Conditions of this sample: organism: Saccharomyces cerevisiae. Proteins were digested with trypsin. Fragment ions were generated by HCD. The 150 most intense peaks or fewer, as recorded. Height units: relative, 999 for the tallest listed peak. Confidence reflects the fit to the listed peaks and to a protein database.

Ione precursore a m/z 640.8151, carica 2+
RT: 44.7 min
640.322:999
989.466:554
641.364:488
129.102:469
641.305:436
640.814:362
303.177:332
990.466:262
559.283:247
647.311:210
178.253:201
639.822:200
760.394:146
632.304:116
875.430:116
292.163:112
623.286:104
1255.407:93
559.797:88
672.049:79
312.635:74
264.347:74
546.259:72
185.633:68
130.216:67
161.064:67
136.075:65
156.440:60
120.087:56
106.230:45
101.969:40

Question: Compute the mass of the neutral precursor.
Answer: M = (m/z − 1.00728) × 2 = 1279.616 Da.

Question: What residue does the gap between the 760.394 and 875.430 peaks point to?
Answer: Peak-to-peak difference 115.036; matches aspartate (D), residue mass 115.027.

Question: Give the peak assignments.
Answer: 303.177 y(2), 546.259 y(4), 647.311 y(5), 760.394 y(6), 875.430 y(7), 989.466 y(8), 559.283 y(9)^2, 292.163 b(2), 632.304 prec-17^2, 640.814 prec^2, 136.075 immonium Y, 990.466 y(8) iso1

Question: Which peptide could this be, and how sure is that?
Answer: YKNDITQDQR, high

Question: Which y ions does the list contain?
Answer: y2, y4, y5, y6, y7, y8 and y9.

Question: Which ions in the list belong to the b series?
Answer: b2.

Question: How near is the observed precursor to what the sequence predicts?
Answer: Calc. m/z 640.8151, error 0.0 ppm.

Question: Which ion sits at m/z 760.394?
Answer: m/z 760.394 is due to y(6), that is, the last 6 residues (ITQDQR), charge 1+.